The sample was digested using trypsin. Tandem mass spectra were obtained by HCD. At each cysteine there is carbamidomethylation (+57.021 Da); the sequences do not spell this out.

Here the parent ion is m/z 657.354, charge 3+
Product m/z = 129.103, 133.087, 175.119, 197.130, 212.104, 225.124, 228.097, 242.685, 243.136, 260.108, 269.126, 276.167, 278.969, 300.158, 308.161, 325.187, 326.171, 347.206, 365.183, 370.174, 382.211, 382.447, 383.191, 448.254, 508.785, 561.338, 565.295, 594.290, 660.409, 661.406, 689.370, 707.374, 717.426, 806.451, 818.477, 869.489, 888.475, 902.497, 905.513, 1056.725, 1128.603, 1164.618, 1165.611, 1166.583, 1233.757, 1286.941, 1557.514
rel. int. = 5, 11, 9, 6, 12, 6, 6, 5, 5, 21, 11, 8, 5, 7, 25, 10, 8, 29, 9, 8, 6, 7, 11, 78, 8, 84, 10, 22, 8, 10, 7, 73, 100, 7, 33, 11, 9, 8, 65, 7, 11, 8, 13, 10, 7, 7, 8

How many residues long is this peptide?
It contains 19 residues.

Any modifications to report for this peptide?
Yes, this peptide has cyclisation to pyroglutamate on the N-terminus.

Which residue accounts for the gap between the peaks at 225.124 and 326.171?
The two peaks differ by 101.047; this matches threonine (T), residue mass 101.048.

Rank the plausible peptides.
1. (pyro)-QLTGPNLVMQSTGVLTATR (prob. 0.99)

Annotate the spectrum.
175.12 y1, 197.13 a2, 212.10 internal-PN, 225.12 b2, 260.11 internal-MQ, 269.13 internal-GPN, 276.17 y2, 308.16 b3-H2O, 325.19 internal-PNL, 326.17 b3, 347.21 y3, 365.18 b4-H2O, 370.17 internal-TGPN, 382.21 internal-GPNL, 383.19 b4, 448.25 y4, 561.34 y5, 594.29 b6, 660.41 y6, 689.37 b7-H2O, 707.37 b7, 717.43 y7, 806.45 b8, 818.48 y8, 888.48 y9-NH3, 905.51 y9, 1164.62 y11